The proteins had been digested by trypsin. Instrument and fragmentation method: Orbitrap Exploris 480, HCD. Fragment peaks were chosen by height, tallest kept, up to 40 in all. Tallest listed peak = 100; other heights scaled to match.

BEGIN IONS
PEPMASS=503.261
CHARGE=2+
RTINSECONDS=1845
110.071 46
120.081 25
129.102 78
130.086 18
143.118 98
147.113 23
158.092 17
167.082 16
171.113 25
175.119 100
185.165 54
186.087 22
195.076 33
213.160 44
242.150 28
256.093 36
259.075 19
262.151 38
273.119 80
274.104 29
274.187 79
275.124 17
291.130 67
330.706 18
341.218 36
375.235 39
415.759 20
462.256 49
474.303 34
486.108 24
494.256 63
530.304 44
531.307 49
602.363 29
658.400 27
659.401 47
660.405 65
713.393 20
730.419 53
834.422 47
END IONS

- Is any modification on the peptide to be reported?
  Yes. Mods: oxidation on M2.

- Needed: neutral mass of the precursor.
  That works out to 1004.507 Da: (m/z − 1.00728) × 2.

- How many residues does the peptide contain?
  The peptide has 8 residues.

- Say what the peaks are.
  y1 = 175.12 | y2 = 262.15 | y3 = 375.24 | y4 = 474.30 | y5 = 602.36 | y6 = 730.42 | y1-NH3 = 158.09 | y6-NH3 = 713.39 | b2-NH3 = 259.08 | precursor-H2O^2 = 494.26 | int. QVI = 341.22

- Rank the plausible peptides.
  1. QM(ox)QQVISR: near certain, 99%